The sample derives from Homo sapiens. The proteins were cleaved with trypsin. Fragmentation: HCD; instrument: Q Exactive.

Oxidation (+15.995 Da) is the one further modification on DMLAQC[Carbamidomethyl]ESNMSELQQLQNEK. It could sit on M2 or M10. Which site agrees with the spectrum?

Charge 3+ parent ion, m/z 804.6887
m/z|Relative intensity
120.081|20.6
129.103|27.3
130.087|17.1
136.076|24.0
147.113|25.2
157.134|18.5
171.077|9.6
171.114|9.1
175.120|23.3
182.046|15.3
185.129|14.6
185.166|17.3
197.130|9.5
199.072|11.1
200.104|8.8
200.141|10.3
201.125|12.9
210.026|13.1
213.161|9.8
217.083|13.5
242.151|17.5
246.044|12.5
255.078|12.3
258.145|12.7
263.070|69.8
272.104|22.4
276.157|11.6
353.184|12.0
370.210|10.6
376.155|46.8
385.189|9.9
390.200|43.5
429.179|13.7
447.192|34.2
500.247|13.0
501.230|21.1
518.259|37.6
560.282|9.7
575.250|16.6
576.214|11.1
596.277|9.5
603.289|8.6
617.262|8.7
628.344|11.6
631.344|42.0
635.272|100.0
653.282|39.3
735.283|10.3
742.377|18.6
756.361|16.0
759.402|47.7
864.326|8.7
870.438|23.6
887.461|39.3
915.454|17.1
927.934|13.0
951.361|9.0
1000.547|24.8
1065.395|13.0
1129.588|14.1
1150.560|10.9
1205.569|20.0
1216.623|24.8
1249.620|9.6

The answer is M2, corresponding to DM[Oxidation]LAQC[Carbamidomethyl]ESNMSELQQLQNEK. Fits M2, not M10: b2 at 263.070, b3 at 376.155 and b4 at 447.192.

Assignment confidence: near certain, 99%
Marked peaks:
- y1-H2O, 129.103
- y1-NH3, 130.087
- y1, 147.113
- int. LA-CO, 157.134
- int. LA, 185.129
- b2-CH4SO, 199.072
- int. AQ, 200.104
- int. ES, 217.083
- int. LQ, 242.151
- y2-H2O, 258.145
- b2, 263.070
- y2, 276.157
- int. LQQ, 370.210
- b3, 376.155
- y3, 390.200
- b4-H2O, 429.179
- b4, 447.192
- y4-H2O, 500.247
- y4-NH3, 501.230
- y4, 518.259
- b5, 575.250
- y5, 631.344
- b6, 735.283
- y6-NH3, 742.377
- y6, 759.402
- b7, 864.326
- y7-NH3, 870.438
- y7, 887.461
- b8, 951.361
- y8, 1000.547
- b9, 1065.395
- y9, 1129.588
- y10, 1216.623